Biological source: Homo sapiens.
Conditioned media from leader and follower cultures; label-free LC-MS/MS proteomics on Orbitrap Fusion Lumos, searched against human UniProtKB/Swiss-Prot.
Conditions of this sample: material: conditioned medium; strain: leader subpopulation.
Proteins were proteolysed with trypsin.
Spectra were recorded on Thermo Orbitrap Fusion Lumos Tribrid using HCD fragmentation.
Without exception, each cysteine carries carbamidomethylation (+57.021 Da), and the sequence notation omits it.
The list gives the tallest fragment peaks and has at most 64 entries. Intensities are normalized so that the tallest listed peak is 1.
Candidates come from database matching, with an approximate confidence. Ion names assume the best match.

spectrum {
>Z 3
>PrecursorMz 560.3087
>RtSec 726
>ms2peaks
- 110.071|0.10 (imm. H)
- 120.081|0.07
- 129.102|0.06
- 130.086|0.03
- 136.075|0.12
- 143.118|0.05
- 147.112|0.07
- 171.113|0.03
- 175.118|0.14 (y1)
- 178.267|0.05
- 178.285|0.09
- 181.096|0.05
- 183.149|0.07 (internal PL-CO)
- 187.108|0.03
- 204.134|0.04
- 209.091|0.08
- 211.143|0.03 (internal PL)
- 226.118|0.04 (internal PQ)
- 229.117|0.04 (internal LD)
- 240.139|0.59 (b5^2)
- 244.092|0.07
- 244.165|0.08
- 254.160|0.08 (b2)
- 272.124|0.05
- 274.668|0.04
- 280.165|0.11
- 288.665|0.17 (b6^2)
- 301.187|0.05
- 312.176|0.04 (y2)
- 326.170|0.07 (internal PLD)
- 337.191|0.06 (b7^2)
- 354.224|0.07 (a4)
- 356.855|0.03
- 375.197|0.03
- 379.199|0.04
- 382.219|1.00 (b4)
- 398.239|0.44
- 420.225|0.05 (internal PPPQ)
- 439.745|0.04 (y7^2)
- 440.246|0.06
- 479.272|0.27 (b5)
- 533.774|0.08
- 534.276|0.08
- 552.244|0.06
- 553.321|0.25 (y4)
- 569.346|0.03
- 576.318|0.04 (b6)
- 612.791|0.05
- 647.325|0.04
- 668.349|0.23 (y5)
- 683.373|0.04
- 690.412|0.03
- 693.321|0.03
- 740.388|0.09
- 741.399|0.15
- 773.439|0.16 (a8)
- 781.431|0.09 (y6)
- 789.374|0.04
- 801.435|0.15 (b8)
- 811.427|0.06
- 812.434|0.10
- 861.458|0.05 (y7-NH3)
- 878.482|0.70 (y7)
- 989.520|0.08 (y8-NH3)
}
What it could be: {"RPGAPPPQPLDLQHR": 0.99}
Formula: C74H119N25O20
Theoretical neutral mass: 1677.9063 Da
Mass error: -1.2 ppm
Intensity explained: 63%
Protein: Basement membrane-specific heparan sulfate proteoglycan core protein (HSPG2, P98160)
Species: Homo sapiens
Neutral mass: 1677.904 Da
Order not fixed by the main ion series: R1-P2, G3-A4, L12-Q13